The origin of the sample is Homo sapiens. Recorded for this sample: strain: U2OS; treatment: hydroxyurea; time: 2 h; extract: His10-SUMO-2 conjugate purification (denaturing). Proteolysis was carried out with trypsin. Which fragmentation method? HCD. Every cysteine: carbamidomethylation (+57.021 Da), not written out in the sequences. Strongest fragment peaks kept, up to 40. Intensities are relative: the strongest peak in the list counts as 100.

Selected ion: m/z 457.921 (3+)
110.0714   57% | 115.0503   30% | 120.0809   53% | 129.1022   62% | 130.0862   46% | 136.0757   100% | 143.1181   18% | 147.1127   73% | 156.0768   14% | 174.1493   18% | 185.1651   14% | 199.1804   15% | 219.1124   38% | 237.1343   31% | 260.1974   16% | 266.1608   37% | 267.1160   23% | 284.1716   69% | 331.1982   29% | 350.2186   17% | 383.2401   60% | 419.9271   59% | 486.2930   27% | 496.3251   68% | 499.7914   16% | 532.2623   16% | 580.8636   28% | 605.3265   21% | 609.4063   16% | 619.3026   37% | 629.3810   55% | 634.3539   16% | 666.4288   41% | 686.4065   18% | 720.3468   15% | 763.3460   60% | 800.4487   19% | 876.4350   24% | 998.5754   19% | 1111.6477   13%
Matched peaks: imm H at 110.0714; b1 at 115.0503; imm F at 120.0809; y1-H2O at 129.1022; y1-NH3 at 130.0862; y1 at 147.1127; internal VH at 237.1343; y2-H2O at 266.1608; y2 at 284.1716; internal IVH at 350.2186; y3 at 383.2401; y4 at 496.3251; b4 at 532.2623; y5 at 609.4063; y6 at 666.4288; b7 at 763.3460; b8 at 876.4350
Proposed peptide: (carb)-AFRNSSGLIVHK, probability 0.99
Calculated monoisotopic mass: 1370.7419 Da | Share of listed intensity explained: 55% | Backbone bonds with an ion: 8 of 11 | Protein's organism: Homo sapiens | Order taken from the database: F2-N4